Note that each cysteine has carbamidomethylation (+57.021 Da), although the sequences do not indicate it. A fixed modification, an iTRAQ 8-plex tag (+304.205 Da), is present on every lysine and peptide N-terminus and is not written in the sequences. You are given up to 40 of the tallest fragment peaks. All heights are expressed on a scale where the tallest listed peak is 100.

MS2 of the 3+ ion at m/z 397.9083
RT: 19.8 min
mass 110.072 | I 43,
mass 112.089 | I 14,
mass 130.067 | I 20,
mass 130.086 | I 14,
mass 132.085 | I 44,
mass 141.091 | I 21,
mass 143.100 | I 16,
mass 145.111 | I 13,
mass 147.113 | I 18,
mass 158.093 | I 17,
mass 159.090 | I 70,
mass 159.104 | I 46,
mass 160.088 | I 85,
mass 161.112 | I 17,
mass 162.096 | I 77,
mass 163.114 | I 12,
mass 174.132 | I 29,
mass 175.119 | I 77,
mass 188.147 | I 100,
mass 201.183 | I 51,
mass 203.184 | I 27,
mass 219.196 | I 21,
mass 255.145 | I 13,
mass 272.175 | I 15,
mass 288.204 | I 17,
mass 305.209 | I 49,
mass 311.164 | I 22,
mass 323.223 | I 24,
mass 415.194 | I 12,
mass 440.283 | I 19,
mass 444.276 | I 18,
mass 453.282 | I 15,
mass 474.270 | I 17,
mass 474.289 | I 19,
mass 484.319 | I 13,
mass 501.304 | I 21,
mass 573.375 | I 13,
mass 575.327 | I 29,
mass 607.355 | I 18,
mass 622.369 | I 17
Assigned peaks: 175.119 y1, 288.204 y2, 474.289 y3, 575.327 y4, 158.093 y1-NH3, 501.304 b2-NH3, 159.090 W immonium
Candidates:
1) RGVTWLR (0.65)
2) RRTDALR (0.05)
3) something else (0.30)
The fragments do not clearly separate these candidates.
Neutral mass: 1190.703 Da

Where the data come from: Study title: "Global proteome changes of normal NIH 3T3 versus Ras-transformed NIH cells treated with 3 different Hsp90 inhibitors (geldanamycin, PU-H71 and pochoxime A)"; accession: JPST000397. The sample was taken from Mus musculus. The digestion used trypsin. Spectrometer: TripleTOF 5600.